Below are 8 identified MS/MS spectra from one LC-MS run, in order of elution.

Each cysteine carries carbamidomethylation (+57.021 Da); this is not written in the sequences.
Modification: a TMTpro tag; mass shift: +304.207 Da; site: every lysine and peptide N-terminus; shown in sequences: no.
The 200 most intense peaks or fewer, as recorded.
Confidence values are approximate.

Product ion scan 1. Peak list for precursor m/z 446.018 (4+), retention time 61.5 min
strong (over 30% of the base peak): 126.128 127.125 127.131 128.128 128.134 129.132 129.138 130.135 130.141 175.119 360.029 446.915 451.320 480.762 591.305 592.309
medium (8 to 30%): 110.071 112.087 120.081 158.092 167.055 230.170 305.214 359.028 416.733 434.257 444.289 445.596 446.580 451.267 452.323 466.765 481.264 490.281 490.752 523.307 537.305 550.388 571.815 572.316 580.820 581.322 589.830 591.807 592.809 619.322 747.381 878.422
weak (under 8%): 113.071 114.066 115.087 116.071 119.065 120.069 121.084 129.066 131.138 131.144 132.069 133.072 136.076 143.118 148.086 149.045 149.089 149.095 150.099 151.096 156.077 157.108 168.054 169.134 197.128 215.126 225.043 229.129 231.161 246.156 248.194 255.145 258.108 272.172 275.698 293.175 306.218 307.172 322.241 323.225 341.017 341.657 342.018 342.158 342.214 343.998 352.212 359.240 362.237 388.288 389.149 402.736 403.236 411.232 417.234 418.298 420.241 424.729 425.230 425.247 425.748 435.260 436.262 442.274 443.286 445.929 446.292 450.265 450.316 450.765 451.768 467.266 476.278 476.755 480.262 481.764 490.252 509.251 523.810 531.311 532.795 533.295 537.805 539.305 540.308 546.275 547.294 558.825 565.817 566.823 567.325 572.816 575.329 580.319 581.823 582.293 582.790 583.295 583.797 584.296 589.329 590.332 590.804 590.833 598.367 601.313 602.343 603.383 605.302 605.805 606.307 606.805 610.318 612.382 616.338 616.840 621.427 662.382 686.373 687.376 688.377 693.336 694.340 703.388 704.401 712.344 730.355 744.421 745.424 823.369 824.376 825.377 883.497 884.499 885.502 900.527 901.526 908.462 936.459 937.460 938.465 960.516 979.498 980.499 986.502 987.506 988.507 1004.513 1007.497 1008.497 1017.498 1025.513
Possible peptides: {"RNQEQLSAVK": 0.99}
Modifications: only the fixed ones
Species: Homo sapiens
Neutral mass: 1780.043 Da
Order taken from the database: N2-Q3
Fragment matches: immonium R-NH3 112.087, tag reporter 126.128, tag reporter 127.125, tag reporter 127.131, tag reporter 128.128, tag reporter 128.134, tag reporter 129.132, tag reporter 129.138, tag reporter 130.135, tag reporter 130.141, tag reporter 131.138, tag reporter 131.144, b1++ 231.161, y2++ 275.698, cleaved tag 305.214, cleaved tag M+1 306.218, b3++ 352.212, b4++ 416.733, b4++ M+1 417.234, y1 451.320, y1 M+1 452.323, b5++ 480.762, b5++ M+1 481.264, b5++ M+2 481.764, y7-NH3++ 531.311, b6++ 537.305, b6++ M+1 537.805, y2 550.388, b7-H2O++ 571.815, b7-H2O++ M+1 572.316, b7-H2O++ M+2 572.816, b7++ 580.820, b7++ M+1 581.322, b7++ M+2 581.823, b8++ 616.338, b8++ M+1 616.840, y3 621.427, b5 960.516
Probable co-eluting peptide: RMQEMIAR [z=3] - y1 175.119, y2 246.156, y3 359.240, y4 490.281, y5 619.322, y6 747.381, y7 878.422, b5 980.499

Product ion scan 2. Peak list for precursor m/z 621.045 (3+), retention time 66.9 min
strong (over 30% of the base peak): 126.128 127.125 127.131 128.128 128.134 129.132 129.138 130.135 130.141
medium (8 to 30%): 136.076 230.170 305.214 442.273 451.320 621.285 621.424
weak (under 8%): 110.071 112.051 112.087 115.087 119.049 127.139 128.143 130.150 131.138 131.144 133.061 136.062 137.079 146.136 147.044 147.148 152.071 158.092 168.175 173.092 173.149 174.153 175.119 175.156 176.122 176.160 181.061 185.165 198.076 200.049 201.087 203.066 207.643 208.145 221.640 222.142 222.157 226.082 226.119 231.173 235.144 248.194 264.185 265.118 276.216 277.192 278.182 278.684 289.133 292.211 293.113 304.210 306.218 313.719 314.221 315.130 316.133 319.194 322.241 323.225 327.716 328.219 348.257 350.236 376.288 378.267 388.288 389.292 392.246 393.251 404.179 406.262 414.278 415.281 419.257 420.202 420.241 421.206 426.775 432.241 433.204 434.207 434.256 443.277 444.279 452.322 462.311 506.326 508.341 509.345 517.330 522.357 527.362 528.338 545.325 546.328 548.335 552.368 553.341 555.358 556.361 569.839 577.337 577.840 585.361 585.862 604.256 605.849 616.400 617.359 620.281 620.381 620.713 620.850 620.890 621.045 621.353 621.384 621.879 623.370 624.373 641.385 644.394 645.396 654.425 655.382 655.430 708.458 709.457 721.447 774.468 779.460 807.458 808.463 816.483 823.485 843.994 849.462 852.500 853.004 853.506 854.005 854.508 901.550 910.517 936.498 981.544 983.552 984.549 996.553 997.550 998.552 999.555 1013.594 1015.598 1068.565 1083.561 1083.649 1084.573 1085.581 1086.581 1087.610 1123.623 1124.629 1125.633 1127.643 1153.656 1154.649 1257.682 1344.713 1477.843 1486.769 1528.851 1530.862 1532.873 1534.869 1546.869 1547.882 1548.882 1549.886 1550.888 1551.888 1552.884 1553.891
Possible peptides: {"DKVSDGVTK": 0.90}
Modifications: only the fixed ones
Species: Homo sapiens
Neutral mass: 1860.113 Da
Order taken from the database: none
Fragment matches: tag reporter 126.128, tag reporter 127.125, tag reporter 127.131, tag reporter 127.139, tag reporter 128.128, tag reporter 128.134, tag reporter 128.143, tag reporter 129.132, tag reporter 129.138, tag reporter 130.135, tag reporter 130.141, tag reporter 131.138, tag reporter 131.144, cleaved tag 305.214, cleaved tag M+1 306.218, a1 392.246, a1 M+1 393.251, b1 420.241, b2++ 426.775, y1 451.320, y1 M+1 452.322, y2 552.368, b5++ 577.337, b5++ M+1 577.840, b6++ 605.849, precursor+++ 621.045, precursor+++ M+1 621.384, b7++ 655.382, y4 708.458, y4 M+1 709.457, y8++ 721.447, y5 823.485, y6 910.517

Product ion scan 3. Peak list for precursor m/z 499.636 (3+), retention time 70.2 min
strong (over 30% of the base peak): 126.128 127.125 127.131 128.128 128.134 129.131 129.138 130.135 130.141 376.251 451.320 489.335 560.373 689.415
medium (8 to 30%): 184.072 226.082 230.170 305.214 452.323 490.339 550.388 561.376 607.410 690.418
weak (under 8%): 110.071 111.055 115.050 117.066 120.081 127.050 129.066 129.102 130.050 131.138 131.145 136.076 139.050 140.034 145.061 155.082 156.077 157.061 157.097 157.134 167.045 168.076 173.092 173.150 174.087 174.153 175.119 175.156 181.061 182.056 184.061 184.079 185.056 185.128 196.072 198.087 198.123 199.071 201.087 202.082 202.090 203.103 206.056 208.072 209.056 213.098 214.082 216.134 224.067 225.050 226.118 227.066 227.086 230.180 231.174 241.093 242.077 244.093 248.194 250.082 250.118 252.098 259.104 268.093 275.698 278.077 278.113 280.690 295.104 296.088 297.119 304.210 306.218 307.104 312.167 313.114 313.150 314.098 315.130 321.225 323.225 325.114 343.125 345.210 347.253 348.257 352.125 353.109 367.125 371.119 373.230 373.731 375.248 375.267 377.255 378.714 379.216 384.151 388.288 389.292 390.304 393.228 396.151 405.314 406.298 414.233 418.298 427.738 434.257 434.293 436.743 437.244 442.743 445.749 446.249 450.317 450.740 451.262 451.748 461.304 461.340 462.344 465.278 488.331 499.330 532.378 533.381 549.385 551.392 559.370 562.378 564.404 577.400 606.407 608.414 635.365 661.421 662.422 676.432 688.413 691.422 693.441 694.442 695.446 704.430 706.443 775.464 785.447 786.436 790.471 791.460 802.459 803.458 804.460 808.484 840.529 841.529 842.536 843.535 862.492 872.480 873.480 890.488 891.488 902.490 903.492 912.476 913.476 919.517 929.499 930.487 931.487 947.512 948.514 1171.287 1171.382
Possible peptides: {"ALAENSGVK": 0.99}
Modifications: only the fixed ones
Species: Homo sapiens
Neutral mass: 1495.886 Da
Order taken from the database: none
Fragment matches: int SG-CO 117.066, tag reporter 126.128, int SG-H2O 127.050, tag reporter 127.125, tag reporter 127.131, tag reporter 128.128, tag reporter 128.134, int GV-CO 129.102, tag reporter 129.131, tag reporter 129.138, tag reporter 130.135, tag reporter 130.141, tag reporter 131.138, tag reporter 131.145, int SG 145.061, int GV 157.097, int LA-CO 157.134, int AE-CO 173.092, int NS-CO 174.087, int NS-H2O 184.072, int LA 185.128, int AE 201.087, int NS 202.082, int AE M+1 202.090, int EN-H2O 226.082, int EN-H2O M+1 227.086, int NSG-H2O 241.093, int EN 244.093, int NSG 259.104, y2++ 275.698, int AEN-H2O 297.119, y3++ 304.210, cleaved tag 305.214, cleaved tag M+1 306.218, int AEN 315.130, a1 348.257, b1 376.251, b1 M+1 377.255, y1-NH3 434.293, y1 451.320, y1 M+1 452.323, a2 461.340, a2 M+1 462.344, b2 489.335, b2 M+1 490.339, a3 532.378, a3 M+1 533.381, y2 550.388, y2 M+1 551.392, b3 560.373, b3 M+1 561.376, b3 M+2 562.378, y3 607.410, y3 M+1 608.414, a4 661.421, a4 M+1 662.422, y4-H2O 676.432, b4 689.415, b4 M+1 690.418, b4 M+2 691.422, y4 694.442, y4 M+1 695.446, a5 775.464, b5-H2O 785.447, b5-NH3 786.436, y5-H2O 790.471, y5-NH3 791.460, b5 803.458, b5 M+1 804.460, y5 808.484, a6 862.492, b6-H2O 872.480, b6-H2O M+1 873.480, b6 890.488, b6 M+1 891.488, y6-H2O 919.517, b7-H2O 929.499, b7-NH3 930.487, b7-NH3 M+1 931.487, b7 947.512, b7 M+1 948.514

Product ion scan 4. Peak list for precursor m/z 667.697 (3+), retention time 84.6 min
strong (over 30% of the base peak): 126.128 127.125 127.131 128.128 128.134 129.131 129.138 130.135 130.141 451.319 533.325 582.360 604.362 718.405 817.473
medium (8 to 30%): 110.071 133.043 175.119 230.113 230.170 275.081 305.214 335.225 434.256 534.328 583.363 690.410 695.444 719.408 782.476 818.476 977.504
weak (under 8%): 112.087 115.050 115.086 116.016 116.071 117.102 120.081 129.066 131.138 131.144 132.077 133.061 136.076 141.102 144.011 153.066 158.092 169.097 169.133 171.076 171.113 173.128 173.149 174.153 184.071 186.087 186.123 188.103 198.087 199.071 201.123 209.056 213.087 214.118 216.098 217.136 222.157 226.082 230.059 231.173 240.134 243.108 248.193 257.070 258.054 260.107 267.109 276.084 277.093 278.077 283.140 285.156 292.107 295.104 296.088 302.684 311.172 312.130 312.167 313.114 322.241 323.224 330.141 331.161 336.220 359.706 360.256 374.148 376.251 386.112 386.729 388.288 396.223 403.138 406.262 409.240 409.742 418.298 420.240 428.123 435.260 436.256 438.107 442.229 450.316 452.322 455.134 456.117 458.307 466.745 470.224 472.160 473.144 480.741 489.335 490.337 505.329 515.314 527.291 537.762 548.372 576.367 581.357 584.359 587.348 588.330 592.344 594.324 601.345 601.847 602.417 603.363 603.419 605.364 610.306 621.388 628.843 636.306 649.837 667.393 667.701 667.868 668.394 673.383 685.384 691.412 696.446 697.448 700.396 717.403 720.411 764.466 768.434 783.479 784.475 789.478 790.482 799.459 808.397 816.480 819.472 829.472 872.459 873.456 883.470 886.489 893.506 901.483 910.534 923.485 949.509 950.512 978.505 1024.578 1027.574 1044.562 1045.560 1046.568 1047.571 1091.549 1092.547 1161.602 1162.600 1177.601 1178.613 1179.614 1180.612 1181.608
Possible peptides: {"EVANVCNQSLMK": 0.99}
Modifications: only the fixed ones
Species: Homo sapiens
Neutral mass: 2000.069 Da
Order taken from the database: none
Fragment matches: tag reporter 126.128, tag reporter 127.125, tag reporter 127.131, tag reporter 128.128, tag reporter 128.134, tag reporter 129.131, tag reporter 129.138, tag reporter 130.135, tag reporter 130.141, tag reporter 131.138, tag reporter 131.144, immonium C(cam) 133.043, int AN-CO 158.092, int VA 171.113, int SL-CO 173.128, int AN 186.087, int NV-CO 186.123, int QS-CO 188.103, int QS-H2O 198.087, int SL 201.123, int NV 214.118, int QS 216.098, int NQ 243.108, int VC 260.107, int CN 275.081, int CN M+1 276.084, int VAN 285.156, cleaved tag 305.214, int NQS-H2O 312.130, int NQS 330.141, int NVC 374.148, int CNQ 403.138, a1 406.262, b1 434.256, b1 M+1 435.260, y1 451.319, y1 M+1 452.322, a2 505.329, b2-H2O 515.314, b2 533.325, b2 M+1 534.328, a3 576.367, y2 582.360, y2 M+1 583.363, b3 604.362, b3 M+1 605.364, precursor+++ 667.701, a4 690.410, a4 M+1 691.412, y3 695.444, y3 M+1 696.446, y3 M+2 697.448, b4-H2O 700.396, b4 718.405, b4 M+1 719.408, b4 M+2 720.411, y4-H2O 764.466, y4 782.476, y4 M+1 783.479, a5 789.478, a5 M+1 790.482, b5-H2O 799.459, b5 817.473, b5 M+1 818.476, b5 M+2 819.472, y5-NH3 893.506, y5 910.534, a6 949.509, a6 M+1 950.512, b6 977.504, b6 M+1 978.505, y6 1024.578, b7 1091.549, b7 M+1 1092.547

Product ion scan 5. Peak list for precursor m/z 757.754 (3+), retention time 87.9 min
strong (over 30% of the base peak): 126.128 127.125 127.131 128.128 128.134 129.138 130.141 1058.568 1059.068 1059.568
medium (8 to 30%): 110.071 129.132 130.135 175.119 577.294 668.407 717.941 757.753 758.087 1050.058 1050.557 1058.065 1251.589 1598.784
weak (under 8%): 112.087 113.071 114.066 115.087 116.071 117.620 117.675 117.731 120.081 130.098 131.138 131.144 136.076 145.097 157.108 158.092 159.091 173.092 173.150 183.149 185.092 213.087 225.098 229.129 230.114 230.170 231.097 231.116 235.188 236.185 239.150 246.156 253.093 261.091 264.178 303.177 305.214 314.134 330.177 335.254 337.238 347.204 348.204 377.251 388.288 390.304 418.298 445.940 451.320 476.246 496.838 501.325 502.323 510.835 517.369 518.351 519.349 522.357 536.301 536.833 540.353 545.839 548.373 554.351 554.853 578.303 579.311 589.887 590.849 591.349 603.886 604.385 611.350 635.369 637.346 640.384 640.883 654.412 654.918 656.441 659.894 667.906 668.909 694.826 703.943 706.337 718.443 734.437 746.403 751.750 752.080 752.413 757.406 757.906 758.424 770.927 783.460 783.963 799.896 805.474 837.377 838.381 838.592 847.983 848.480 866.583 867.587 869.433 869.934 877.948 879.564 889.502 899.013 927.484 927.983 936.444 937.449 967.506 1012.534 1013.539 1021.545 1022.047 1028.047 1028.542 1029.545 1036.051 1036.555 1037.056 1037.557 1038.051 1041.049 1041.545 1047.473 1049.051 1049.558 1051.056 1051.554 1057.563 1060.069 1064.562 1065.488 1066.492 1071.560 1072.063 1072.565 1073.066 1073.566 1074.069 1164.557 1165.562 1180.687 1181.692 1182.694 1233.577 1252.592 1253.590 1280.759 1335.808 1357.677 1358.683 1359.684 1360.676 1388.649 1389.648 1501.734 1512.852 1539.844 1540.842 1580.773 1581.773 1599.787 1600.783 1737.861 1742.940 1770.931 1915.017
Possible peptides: {"LVRPLHSVEVMETETAR": 0.99}
Modifications: only the fixed ones
Species: Homo sapiens
Neutral mass: 2270.240 Da
Order taken from the database: none
Fragment matches: immonium H 110.071, immonium R-NH3 112.087, tag reporter 126.128, tag reporter 127.125, tag reporter 127.131, tag reporter 128.128, tag reporter 128.134, tag reporter 129.132, tag reporter 129.138, tag reporter 130.135, tag reporter 130.141, tag reporter 131.138, tag reporter 131.144, int TA-CO 145.097, y1-H2O 157.108, y1-NH3 158.092, int TA 173.092, y1 175.119, int ET-H2O 213.087, int HS 225.098, y2-NH3 229.129, y4-NH3++ 230.114, int ET 231.097, int VM 231.116, y2 246.156, int ME 261.091, cleaved tag 305.214, y3-NH3 330.177, b3++ 337.238, y3 347.204, int PLH 348.204, b4-NH3++ 377.251, a1 390.304, b1 418.298, y4 476.246, b6-NH3++ 502.323, b6++ 510.835, b2 517.369, b7-NH3++ 545.839, b7++ 554.351, b7++ M+1 554.853, y5 577.294, b8++ 603.886, b8++ M+1 604.385, b3-NH3 656.441, b9-NH3++ 659.894, b9++ 668.407, b9++ M+1 668.909, y12++ 694.826, y6 706.337, b10++ 717.941, b10++ M+1 718.443, precursor-H2O+++ 751.750, precursor-H2O+++ M+1 752.080, precursor-H2O+++ M+2 752.413, precursor+++ 757.753, precursor+++ M+1 758.087, precursor+++ M+2 758.424, b11++ 783.460, b11++ M+1 783.963, y14++ 799.896, y7 837.377, y7 M+1 838.381, b12++ 847.983, b12++ M+1 848.480, b5-NH3 866.583, b5-NH3 M+1 867.587, y15-NH3++ 869.433, y15-NH3++ M+1 869.934, y15++ 877.948, b13-H2O++ 889.502, y16++ 927.484, y16++ M+1 927.983, y8 936.444, y8 M+1 937.449, y9-H2O 1047.473, y9 1065.488, y9 M+1 1066.492, y10 1164.557, y10 M+1 1165.562, y11-H2O 1233.577, y11 1251.589, y11 M+1 1252.592, y11 M+2 1253.590, b9 1335.808, y12 1388.649, y12 M+1 1389.648, y13 1501.734, y14-H2O 1580.773, y14-H2O M+1 1581.773, y14 1598.784, y14 M+1 1599.787, y14 M+2 1600.783, y15-NH3 1737.861

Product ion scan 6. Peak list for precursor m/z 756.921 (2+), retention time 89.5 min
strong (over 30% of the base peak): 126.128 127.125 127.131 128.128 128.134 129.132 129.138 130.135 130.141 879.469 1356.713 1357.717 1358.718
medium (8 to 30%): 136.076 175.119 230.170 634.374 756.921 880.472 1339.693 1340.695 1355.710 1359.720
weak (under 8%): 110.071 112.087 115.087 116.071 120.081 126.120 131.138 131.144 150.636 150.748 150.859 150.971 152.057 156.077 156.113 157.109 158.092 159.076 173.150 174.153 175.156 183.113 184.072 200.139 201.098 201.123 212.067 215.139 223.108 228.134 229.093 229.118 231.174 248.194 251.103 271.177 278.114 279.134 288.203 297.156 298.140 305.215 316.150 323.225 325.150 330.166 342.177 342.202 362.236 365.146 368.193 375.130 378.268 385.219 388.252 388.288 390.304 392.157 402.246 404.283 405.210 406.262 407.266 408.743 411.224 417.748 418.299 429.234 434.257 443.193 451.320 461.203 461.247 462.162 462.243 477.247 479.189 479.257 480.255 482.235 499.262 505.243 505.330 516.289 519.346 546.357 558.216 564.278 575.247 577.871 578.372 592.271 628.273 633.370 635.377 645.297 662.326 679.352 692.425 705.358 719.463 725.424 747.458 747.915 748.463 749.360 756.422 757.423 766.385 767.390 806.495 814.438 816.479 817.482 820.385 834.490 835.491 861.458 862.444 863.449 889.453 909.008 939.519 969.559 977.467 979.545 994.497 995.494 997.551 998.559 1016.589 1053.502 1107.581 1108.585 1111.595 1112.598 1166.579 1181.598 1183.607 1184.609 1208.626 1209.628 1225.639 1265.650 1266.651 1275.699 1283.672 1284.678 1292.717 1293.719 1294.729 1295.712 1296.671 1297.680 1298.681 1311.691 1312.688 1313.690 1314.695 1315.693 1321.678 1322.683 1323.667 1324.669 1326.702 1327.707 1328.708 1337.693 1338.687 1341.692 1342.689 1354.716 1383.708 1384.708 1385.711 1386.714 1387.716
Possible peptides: {"TLDLSYNNIR": 0.99}
Modifications: only the fixed ones
Species: Homo sapiens
Neutral mass: 1511.827 Da
Order taken from the database: none
Fragment matches: immonium R-NH3 112.087, tag reporter 126.120, tag reporter 126.128, tag reporter 127.125, tag reporter 127.131, tag reporter 128.128, tag reporter 128.134, tag reporter 129.132, tag reporter 129.138, tag reporter 130.135, tag reporter 130.141, tag reporter 131.138, tag reporter 131.144, immonium Y 136.076, y1-H2O 157.109, y1-NH3 158.092, y1 175.119, y2-NH3 271.177, y2 288.203, int DLS-H2O 298.140, cleaved tag 305.215, int DLS 316.150, int NNI 342.177, int LDL 342.202, int SYN 365.146, a1 378.268, y3-NH3 385.219, int YNN 392.157, y3 402.246, b1 406.262, b1 M+1 407.266, int LDLS 429.234, int SYNN 479.189, y4-NH3 499.262, int YNNI 505.243, y4 516.289, b2 519.346, b3 634.374, b3 M+1 635.377, y5-NH3 662.326, y5 679.352, a4 719.463, b4 747.458, precursor-H2O++ 747.915, b4 M+1 748.463, y6-NH3 749.360, precursor++ 756.921, precursor++ M+1 757.423, y6 766.385, y6 M+1 767.390, a5 806.495, b5-H2O 816.479, b5-H2O M+1 817.482, b5 834.490, b5 M+1 835.491, y7-H2O 861.458, y7-NH3 862.444, y7-NH3 M+1 863.449, y7 879.469, y7 M+1 880.472, a6 969.559, y8-NH3 977.467, b6-H2O 979.545, y8 994.497, y8 M+1 995.494, b6 997.551, b6 M+1 998.559, y9 1107.581, y9 M+1 1108.585, b7 1111.595, b7 M+1 1112.598, b8 1225.639

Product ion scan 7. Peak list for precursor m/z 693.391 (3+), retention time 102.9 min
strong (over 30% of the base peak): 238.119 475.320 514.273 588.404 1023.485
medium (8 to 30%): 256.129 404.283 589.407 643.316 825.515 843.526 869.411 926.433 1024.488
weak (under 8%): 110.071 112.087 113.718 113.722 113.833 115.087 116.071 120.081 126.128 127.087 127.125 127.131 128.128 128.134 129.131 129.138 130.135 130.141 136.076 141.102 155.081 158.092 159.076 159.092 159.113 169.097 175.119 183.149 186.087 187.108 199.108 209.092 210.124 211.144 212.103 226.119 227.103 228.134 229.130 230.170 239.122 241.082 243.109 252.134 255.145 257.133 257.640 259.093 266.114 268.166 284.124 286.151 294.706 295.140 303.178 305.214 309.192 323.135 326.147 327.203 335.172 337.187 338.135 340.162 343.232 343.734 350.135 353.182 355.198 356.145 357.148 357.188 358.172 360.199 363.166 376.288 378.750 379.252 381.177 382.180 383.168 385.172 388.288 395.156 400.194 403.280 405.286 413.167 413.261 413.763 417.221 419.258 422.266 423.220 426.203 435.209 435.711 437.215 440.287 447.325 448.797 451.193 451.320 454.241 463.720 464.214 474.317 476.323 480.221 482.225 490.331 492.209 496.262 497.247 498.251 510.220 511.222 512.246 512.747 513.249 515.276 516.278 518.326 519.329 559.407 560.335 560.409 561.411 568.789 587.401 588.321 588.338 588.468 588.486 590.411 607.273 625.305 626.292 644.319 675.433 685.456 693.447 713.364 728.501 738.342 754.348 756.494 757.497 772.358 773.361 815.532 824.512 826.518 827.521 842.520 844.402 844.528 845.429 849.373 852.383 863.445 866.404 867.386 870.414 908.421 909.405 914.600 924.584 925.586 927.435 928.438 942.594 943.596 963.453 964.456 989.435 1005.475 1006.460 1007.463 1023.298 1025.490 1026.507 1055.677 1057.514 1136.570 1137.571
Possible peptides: {"VAIPASVLPGPEEPGGQR": 0.99}
Modifications: only the fixed ones
Species: Homo sapiens
Neutral mass: 2077.151 Da
Order taken from the database: none
Fragment matches: immonium R-NH3 112.087, tag reporter 126.128, int PG-CO 127.087, tag reporter 127.125, tag reporter 127.131, tag reporter 128.128, tag reporter 128.134, tag reporter 129.131, tag reporter 129.138, tag reporter 130.135, tag reporter 130.141, int PA-CO 141.102, int PG 155.081, y1-NH3 158.092, int AS 159.076, int SV-CO 159.113, int PA 169.097, y1 175.119, int IP-CO 183.149, int GQ 186.087, int SV 187.108, int PE-CO 199.108, int PE-H2O 209.092, int IP 211.144, int PGG 212.103, int PE 227.103, int PAS-H2O 238.119, int PAS-H2O M+1 239.122, int EE-H2O 241.082, int GGQ 243.109, int PGP 252.134, int PAS 256.129, int PAS M+1 257.133, y5++ 257.640, int EE 259.093, int GPE-H2O 266.114, int LPG 268.166, int GPE 284.124, y2-NH3 286.151, y2 303.178, cleaved tag 305.214, int PEE-H2O 338.135, int PGGQ 340.162, int PASV 355.198, int PEE 356.145, int PEE M+1 357.148, y3 360.199, a1 376.288, int PGPE 381.177, int PGPE M+1 382.180, y4-NH3 400.194, b1 404.283, b1 M+1 405.286, int GPEE 413.167, y4 417.221, y8-H2O++ 426.203, y8++ 435.209, y8++ M+1 435.711, a2 447.325, y9++ 463.720, b2 475.320, b2 M+1 476.323, y5-NH3 497.247, y5-NH3 M+1 498.251, int PGPEE 510.220, int PGPEE M+1 511.222, y10++ 512.246, y10++ M+1 512.747, y10++ M+2 513.249, y5 514.273, y5 M+1 515.276, y5 M+2 516.278, a3 560.409, a3 M+1 561.411, y11++ 568.789, b3 588.404, b3 M+1 589.407, b3 M+2 590.411, int PGPEEP 607.273, y6-H2O 625.305, y6-NH3 626.292, y6 643.316, y6 M+1 644.319, b4 685.456, a5 728.501, y7-H2O 754.348, b5 756.494, b5 M+1 757.497, y7 772.358, y7 M+1 773.361, a6 815.532, b6-H2O 825.515, b6-H2O M+1 826.518, b6-H2O M+2 827.521, b6 843.526, b6 M+1 844.528, y8-NH3 852.383, y8 869.411, y8 M+1 870.414, y9-H2O 908.421, y9-NH3 909.405, a7 914.600, b7-H2O 924.584, b7-H2O M+1 925.586, y9 926.433, y9 M+1 927.435, y9 M+2 928.438, b7 942.594, b7 M+1 943.596, y10-H2O 1005.475, y10-NH3 1006.460, y10-NH3 M+1 1007.463, y10 1023.485, y10 M+1 1024.488, y10 M+2 1025.490, b8 1055.677, y11 1136.570, y11 M+1 1137.571

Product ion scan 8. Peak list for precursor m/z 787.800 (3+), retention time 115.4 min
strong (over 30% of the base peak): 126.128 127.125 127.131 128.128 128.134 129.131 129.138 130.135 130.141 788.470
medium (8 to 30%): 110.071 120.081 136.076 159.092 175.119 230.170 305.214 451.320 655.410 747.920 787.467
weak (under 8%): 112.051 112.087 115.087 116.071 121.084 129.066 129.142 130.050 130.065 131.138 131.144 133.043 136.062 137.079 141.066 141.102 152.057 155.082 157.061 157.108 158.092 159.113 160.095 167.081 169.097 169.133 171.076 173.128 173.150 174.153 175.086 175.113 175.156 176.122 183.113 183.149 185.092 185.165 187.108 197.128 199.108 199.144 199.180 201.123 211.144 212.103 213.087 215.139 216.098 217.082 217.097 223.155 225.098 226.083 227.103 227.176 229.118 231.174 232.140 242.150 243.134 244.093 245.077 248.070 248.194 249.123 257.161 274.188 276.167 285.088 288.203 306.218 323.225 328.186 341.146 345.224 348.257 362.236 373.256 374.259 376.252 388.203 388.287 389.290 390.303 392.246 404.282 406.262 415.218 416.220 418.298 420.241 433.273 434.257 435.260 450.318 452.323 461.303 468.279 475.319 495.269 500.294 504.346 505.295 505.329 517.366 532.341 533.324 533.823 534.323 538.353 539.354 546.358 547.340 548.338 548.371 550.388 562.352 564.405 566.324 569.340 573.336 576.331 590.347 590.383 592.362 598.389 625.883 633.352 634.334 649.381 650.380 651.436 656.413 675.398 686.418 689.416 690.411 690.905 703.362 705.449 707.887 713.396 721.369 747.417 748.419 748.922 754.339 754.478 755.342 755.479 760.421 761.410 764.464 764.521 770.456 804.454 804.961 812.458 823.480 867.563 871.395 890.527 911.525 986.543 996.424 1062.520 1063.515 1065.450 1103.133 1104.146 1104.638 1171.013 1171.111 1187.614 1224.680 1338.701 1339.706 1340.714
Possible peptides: {"EKAEALEDLVGFK": 0.99}
Modifications: only the fixed ones
Species: Homo sapiens
Neutral mass: 2360.378 Da
Order taken from the database: K2-E4
Fragment matches: immonium F 120.081, immonium F M+1 121.084, tag reporter 126.128, tag reporter 127.125, tag reporter 127.131, tag reporter 128.128, tag reporter 128.134, tag reporter 129.131, tag reporter 129.138, tag reporter 129.142, tag reporter 130.135, tag reporter 130.141, tag reporter 131.138, tag reporter 131.144, cleaved tag 305.214, cleaved tag M+1 306.218, int DLV 328.186, a1 406.262, b1 434.257, b1 M+1 435.260, y1 451.320, y1 M+1 452.323, b4++ 533.823, b4++ M+1 534.323, b5++ 569.340, y2 598.389, b6++ 625.883, y3 655.410, y3 M+1 656.413, b7++ 690.411, b8++ 747.920, b8++ M+1 748.419, b8++ M+2 748.922, y4 754.478, y4 M+1 755.479, b9++ 804.454, b9++ M+1 804.961, y5 867.563

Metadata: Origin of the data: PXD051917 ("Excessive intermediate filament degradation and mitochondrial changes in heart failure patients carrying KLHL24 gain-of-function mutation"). Source species: Homo sapiens. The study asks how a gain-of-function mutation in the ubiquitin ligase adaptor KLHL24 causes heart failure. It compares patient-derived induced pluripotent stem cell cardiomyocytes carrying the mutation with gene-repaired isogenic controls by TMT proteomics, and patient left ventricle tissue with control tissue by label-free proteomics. The proteins had been digested by trypsin. Spectra were acquired by HCD fragmentation; the instrument was Orbitrap Exploris 480.